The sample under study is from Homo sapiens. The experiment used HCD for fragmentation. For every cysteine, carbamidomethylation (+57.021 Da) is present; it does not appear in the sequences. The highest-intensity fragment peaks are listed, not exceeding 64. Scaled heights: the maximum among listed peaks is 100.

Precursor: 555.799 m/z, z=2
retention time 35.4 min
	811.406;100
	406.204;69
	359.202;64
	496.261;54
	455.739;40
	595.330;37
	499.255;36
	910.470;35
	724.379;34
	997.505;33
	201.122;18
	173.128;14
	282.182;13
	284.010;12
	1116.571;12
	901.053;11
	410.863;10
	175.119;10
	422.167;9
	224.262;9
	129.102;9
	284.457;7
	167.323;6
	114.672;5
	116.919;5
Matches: {"ISVSEVHPSR": "99%"}
PTMs: none
Chemical formula: C47H79N15O16
Monoisotopic mass: 1109.5829 Da
Explained intensity: 86%
Cleavages seen: 8 of 9
Source protein: Signal transducer and activator of transcription 1-alpha/beta (STAT1, P42224)
Position in protein: 707-716
Neutral mass: 1109.583 Da
Peak assignments: 173.128 (a(2)) | 175.119 (y(1)) | 201.122 (b(2)) | 282.182 (b(3)-H2O) | 359.202 (y(3)) | 406.204 (y(7)^2) | 455.739 (y(8)^2) | 496.261 (y(4)) | 499.255 (y(9)^2) | 595.330 (y(5)) | 724.379 (y(6)) | 811.406 (y(7)) | 910.470 (y(8)) | 997.505 (y(9))